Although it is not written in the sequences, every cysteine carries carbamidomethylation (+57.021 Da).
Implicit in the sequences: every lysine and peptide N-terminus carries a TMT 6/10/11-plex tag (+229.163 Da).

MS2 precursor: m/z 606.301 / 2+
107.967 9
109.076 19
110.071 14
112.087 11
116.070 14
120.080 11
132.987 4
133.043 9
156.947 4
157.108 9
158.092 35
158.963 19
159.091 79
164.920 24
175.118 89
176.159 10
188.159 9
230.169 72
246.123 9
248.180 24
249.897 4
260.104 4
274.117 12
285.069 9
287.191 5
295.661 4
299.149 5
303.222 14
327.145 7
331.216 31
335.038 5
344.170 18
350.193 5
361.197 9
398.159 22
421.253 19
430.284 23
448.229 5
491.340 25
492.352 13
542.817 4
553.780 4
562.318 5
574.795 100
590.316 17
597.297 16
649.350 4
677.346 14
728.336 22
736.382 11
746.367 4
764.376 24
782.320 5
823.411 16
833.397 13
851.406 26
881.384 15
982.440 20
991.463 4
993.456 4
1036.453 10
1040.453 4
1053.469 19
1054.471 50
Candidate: TVCSSSWR
Reliability: almost certain
Alternative assignments: -
Modified residues: only the fixed ones; Molecular formula: C48[13C]4H83N14[15N]O16S; Calculated mass: 1210.5967 Da; Explained intensity: 51%; Cleavages seen: 7 of 7; Protein's organism: Mus musculus; Observed mass: 1210.587 Da
Explained peaks: {"immonium R-NH3": 112.087, "immonium C(cam)": 133.043, "y1-H2O": 157.108, "y1-NH3": 158.092, "immonium W": 159.091, "y1": 175.118, "intact tag": 230.169, "a1": 303.222, "b1": 331.216, "y2-NH3": 344.170, "y2": 361.197, "b2": 430.284, "y3": 448.229, "a3": 562.318, "b3": 590.316, "precursor-H2O(2+)": 597.297, "a4": 649.350, "b4": 677.346, "a5": 736.382, "b5-H2O": 746.367, "b5": 764.376, "y6": 782.320, "a6": 823.411, "b6-H2O": 833.397, "b6": 851.406, "y7": 881.384}

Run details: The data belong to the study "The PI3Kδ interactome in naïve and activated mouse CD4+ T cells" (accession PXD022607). Organism of origin: Mus musculus. Sample details: material: CD4+ T cell blasts; extract: streptavidin affinity purification; mixed: p110δ-AviTag vs control pull-down, unstimulated vs TCR-stimulated. The digesting enzyme was trypsin. Instrument = Q Exactive Plus; fragmentation = HCD.